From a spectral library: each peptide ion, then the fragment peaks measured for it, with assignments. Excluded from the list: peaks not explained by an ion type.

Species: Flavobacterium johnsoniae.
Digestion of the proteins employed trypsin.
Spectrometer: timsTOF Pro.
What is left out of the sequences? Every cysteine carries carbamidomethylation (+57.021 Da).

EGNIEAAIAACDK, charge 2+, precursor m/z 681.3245
283.103 264 b3-H2O
301.113 510 b3
386.203 183 a4
414.201 92 b4
493.212 329 y4
525.237 98 b5-H2O
543.235 236 b5
564.242 828 y5
586.286 69 a6
597.247 106 b6-NH3
614.280 141 b6
667.307 87 b7-H2O
668.293 110 b7-NH3
677.327 598 y6
748.366 440 y7
798.398 111 b8
819.404 835 y8
948.448 999 y9
1061.531 171 y10
Confidence: 0.99

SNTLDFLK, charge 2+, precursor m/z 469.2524
260.196 80 y2
330.167 238 int TLD
376.188 90 int LDF
407.266 395 y3
505.261 181 y4-NH3
522.292 825 y4
617.364 73 y5-H2O
635.376 938 y5
736.427 999 y6
833.439 138 y7-NH3
Confidence: 0.99